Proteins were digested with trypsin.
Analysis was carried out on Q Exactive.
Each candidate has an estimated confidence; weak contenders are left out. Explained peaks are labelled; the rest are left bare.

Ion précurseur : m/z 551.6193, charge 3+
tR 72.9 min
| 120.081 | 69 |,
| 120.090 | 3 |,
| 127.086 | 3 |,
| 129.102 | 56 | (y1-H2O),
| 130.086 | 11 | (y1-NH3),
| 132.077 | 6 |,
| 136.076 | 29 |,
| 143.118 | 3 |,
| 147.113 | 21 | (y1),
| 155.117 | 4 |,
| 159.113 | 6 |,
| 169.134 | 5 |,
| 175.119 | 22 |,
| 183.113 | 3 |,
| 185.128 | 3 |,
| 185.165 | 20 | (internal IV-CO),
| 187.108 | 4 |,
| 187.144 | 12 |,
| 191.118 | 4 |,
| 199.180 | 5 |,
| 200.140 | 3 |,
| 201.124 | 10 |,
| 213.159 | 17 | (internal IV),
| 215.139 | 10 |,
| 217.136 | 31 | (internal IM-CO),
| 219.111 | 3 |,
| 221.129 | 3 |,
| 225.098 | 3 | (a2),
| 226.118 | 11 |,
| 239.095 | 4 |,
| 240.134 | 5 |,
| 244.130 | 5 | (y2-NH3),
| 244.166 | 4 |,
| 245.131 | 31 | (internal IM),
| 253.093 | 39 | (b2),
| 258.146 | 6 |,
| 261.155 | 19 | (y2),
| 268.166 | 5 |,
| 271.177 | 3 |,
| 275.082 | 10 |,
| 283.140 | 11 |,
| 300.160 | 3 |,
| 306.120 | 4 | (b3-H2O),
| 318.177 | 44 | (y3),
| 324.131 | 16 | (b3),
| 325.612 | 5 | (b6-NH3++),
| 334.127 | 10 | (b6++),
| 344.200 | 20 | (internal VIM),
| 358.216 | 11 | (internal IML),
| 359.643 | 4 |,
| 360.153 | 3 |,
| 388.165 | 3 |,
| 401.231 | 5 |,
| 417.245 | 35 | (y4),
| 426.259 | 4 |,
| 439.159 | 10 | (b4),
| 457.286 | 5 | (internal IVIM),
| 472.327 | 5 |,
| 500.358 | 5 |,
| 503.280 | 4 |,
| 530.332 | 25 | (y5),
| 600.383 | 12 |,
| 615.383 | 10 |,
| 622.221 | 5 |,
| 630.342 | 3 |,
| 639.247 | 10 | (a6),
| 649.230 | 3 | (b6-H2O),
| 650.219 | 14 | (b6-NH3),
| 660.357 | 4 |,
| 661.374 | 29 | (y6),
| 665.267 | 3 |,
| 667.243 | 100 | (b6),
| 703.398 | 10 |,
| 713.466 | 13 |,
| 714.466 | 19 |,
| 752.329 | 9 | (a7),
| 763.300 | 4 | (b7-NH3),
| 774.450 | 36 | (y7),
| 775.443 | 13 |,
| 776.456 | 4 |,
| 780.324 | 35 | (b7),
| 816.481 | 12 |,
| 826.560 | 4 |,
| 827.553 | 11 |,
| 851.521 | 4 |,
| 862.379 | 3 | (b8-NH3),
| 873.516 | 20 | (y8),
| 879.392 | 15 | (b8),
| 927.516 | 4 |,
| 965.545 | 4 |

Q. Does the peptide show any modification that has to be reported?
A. No modifications to list.

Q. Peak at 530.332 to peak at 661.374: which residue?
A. Between the peaks lies a gap of 131.042, matching methionine (M), for which the residue mass is 131.040.

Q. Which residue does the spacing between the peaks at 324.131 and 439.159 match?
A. They sit 115.028 apart, and that matches aspartate (D) (residue mass 115.027).

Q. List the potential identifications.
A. DHADNNIVIMLVGNK - 0.99
Another precursor seems to contribute: NC(cam)LLQILAR/2 at m/z 550.81, with y1 = 175.119, b2 = 275.082, b3 = 388.165, y4 = 472.327, y5 = 600.383, y6 = 713.466